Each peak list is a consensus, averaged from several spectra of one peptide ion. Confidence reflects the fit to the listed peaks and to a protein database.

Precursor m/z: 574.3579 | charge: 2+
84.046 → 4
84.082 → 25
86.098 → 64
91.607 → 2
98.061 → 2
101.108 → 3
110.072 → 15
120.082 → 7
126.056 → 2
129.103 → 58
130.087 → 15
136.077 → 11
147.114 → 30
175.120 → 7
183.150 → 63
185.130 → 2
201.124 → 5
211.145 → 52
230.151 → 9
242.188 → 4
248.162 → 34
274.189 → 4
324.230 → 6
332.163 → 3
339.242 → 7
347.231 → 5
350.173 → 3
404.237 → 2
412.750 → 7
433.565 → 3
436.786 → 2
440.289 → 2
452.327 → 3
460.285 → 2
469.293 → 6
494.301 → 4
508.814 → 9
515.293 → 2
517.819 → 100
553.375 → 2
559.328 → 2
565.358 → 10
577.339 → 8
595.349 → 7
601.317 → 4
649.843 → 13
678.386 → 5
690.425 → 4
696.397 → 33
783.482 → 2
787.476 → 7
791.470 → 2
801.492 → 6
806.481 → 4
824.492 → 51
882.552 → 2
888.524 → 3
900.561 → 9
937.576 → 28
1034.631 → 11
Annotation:
  84.082 Imm-K-NH3
  86.098 Imm-L/I
  101.108 Imm-K
  120.082 Imm-F
  129.103 y(1)-H2O
  130.087 y(1)-NH3
  147.114 y(1)
  183.150 a(2)
  201.124 VT internal
  211.145 b(2)
  230.151 y(2)-H2O
  242.188 IK internal
  248.162 y(2)
  324.230 b(3)
  332.163 TTF-H2O internal
  339.242 PIK internal
  347.231 y(3)
  350.173 TTF internal
  404.237 y(7)-NH3^2+
  412.750 y(7)^2+
  440.289 PIKT internal
  452.327 b(4)
  460.285 y(8)-H2O^2+
  469.293 y(8)^2+
  494.301 y(4)
  508.814 y(9)-H2O^2+
  517.819 y(9)^2+
  553.375 b(5)
  565.358 precursor-H2O^2+
  577.339 y(5)-H2O
  595.349 y(5)
  678.386 y(6)-H2O
  696.397 y(6)
  783.482 b(7)-H2O
  801.492 b(7)
  806.481 y(7)-H2O
  824.492 y(7)
  882.552 b(8)-H2O
  900.561 b(8)
  937.576 y(8)
  1034.631 y(9)
Peptide candidates:
1) LPIKTTFVTK (firm)
Share of listed intensity explained: 88% | Order not shown by the fragments: none

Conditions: The material is from Escherichia coli. The method of fragmentation was HCD.